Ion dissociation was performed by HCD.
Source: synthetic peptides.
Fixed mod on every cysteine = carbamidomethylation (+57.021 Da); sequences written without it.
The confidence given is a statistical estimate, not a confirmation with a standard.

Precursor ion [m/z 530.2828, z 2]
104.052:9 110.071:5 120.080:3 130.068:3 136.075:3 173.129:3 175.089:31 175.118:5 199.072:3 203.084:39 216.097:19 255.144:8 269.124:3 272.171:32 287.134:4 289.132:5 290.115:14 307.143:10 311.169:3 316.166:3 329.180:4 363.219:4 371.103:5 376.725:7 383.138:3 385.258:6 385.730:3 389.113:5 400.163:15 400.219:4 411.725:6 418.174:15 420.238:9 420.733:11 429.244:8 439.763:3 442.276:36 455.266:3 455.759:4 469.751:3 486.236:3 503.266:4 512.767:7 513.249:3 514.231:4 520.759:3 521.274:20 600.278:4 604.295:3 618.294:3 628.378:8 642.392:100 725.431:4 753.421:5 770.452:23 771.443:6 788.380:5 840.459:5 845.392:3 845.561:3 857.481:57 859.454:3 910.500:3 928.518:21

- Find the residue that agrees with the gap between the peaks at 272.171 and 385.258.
  The residue matching the gap of 113.087 is leucine or isoleucine (L/I), residue mass 113.084.

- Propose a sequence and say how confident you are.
  MASQLSGLPR
Estimated probability: 99%

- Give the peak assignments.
  642.392 y6 | 857.481 y8 | 203.084 b2 | 442.276 y4 | 272.171 y2 | 175.089 a2 | 770.452 y7 | 928.518 y9 | 521.274 precursor-H2O^2+ | 216.097 int. SQ | 400.163 b4-H2O | 418.174 b4 | 290.115 b3 | 420.733 y8-NH3^2+ | 104.052 imm(M) | 420.238 y8-H2O^2+ | 255.144 y2-NH3 | 429.244 y8^2+ | 376.725 y7-H2O^2+ | 385.258 y3 | 753.421 y7-NH3 | 175.118 y1 | 840.459 y8-NH3 | 455.759 y9-H2O^2+ | 600.278 b6-H2O | 287.134 int. ASQ | 400.219 int. ASQL | 329.180 int. SQL | 514.231 b5-NH3 | 269.124 int. ASQ-H2O | 311.169 int. SQL-H2O | 618.294 b6 | 910.500 y9-H2O | 513.249 b5-H2O | 385.730 y7^2+

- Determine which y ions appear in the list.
  y1, y2, y3, y4, y6, y7, y8 and y9.